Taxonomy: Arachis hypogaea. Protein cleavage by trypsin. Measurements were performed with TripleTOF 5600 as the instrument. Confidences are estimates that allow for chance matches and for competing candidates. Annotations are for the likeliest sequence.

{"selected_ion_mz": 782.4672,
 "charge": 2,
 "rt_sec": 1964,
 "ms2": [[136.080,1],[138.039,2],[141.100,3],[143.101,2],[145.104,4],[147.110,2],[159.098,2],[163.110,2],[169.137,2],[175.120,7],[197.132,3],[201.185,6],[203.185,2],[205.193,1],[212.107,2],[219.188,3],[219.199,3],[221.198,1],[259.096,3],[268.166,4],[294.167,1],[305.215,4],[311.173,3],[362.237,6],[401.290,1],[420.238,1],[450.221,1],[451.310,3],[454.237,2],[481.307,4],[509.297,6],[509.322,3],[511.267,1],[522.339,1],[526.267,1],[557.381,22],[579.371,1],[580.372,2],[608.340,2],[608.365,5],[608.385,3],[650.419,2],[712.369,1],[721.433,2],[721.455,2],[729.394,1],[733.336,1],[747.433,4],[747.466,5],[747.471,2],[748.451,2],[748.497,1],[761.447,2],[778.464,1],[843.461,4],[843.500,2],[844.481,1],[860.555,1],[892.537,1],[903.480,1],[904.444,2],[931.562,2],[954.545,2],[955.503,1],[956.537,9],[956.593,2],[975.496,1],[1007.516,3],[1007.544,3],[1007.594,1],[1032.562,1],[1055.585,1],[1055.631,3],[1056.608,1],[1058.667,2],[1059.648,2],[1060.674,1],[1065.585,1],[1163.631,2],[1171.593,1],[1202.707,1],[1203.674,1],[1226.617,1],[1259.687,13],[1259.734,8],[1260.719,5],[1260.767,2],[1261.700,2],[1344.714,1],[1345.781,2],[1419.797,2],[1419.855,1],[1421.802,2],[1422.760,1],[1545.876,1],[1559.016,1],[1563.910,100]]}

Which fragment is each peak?
y1: 175.120
tag ion: 305.215
b1: 362.237
y3: 401.290
a2: 481.307
b2: 509.297
y5: 557.381
a3: 580.372
b3: 608.365
b4: 721.455
b5: 778.464
y8: 843.461
b6: 892.537
y9: 956.537
b7: 1007.544
y10: 1055.631
b9: 1163.631
y11: 1202.707
b10-NH3: 1259.687
p: 1563.910

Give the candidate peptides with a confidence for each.
(+304.21)-GFVLGNDGVLLR 99%

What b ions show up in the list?
b1, b2, b3, b4, b5, b6, b7 and b9.